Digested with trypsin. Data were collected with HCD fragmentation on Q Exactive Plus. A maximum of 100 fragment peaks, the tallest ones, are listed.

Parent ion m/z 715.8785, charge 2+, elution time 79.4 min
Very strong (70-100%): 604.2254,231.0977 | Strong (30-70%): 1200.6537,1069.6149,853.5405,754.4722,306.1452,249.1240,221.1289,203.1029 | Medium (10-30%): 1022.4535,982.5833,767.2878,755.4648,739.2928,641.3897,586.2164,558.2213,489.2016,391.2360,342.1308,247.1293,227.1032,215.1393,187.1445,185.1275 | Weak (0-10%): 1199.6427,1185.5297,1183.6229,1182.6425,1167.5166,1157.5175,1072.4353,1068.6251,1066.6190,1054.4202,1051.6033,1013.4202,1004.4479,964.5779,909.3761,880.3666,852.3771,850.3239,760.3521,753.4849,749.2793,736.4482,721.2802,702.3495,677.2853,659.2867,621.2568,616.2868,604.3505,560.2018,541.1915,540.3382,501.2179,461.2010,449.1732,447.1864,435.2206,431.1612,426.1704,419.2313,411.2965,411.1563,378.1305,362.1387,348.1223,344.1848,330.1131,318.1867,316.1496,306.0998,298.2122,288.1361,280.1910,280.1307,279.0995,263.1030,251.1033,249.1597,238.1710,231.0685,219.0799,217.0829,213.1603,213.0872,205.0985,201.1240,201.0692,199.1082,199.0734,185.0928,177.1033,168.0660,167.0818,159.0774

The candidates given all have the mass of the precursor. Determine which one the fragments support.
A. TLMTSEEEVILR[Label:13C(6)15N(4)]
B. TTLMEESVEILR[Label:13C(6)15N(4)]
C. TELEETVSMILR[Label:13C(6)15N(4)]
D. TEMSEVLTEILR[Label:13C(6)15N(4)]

Candidate D. The b and y ion matches total 4 for A, 5 for B, 6 for C and 14 for D.

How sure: 0.99
Assigned peaks: y1 185.13, a2 203.10, b2-18 213.09, b2 231.10, y2 298.21, int SEV 316.15, int EMS-18 330.11, int LTE 344.18, int EMS 348.12, b3 362.14, y3 411.30, b4-18 431.16, b4 449.17, y4 540.34, b5-18 560.20, y5 641.39, b6 677.29, y6 754.47, y7 853.54, y8-18 964.58, y8 982.58, y9-18 1051.60, y9 1069.61, y10-18 1182.64, y10-17 1183.62, y10 1200.65